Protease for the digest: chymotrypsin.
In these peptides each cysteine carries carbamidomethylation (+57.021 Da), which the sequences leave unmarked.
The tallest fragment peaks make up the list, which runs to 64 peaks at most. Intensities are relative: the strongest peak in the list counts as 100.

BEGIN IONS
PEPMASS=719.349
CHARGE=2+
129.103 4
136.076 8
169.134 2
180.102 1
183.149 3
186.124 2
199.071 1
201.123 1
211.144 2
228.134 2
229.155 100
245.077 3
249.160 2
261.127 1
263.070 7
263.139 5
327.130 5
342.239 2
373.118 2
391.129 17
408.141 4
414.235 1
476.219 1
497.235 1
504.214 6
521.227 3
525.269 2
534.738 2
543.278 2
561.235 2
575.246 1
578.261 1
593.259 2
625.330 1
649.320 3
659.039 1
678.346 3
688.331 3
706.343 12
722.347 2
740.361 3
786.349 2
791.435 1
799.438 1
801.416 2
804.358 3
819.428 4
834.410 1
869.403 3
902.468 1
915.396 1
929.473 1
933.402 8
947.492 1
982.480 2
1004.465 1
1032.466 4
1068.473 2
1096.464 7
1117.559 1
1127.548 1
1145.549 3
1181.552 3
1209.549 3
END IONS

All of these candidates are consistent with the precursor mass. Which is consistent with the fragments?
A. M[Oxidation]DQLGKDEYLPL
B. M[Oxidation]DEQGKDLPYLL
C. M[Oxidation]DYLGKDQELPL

A; M[Oxidation]DQLGKDEYLPL. For the b and y ions, the match counts are 10 for A, 2 for B and 5 for C.

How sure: very strong
Matched peaks:
m/z 229.155: y2
m/z 342.239: y3
m/z 263.070: b2
m/z 391.129: b3
m/z 504.214: b4
m/z 561.235: b5
m/z 804.358: b7
m/z 933.402: b8
m/z 1096.464: b9
m/z 1209.549: b10
m/z 211.144: y2-H2O
m/z 199.071: b2-CH4SO
m/z 327.130: b3-CH4SO
m/z 373.118: b3-H2O
m/z 497.235: b5-CH4SO
m/z 625.330: b6-CH4SO
m/z 740.361: b7-CH4SO
m/z 786.349: b7-H2O
m/z 869.403: b8-CH4SO
m/z 915.396: b8-H2O
m/z 1032.466: b9-CH4SO
m/z 1145.549: b10-CH4SO
m/z 476.219: a4
m/z 1068.473: a9
m/z 1181.552: a10
m/z 186.124: internal GK
m/z 245.077: internal DE
m/z 408.141: internal DEY
m/z 414.235: internal LGKD
m/z 521.227: internal DEYL
m/z 136.076: imm. Y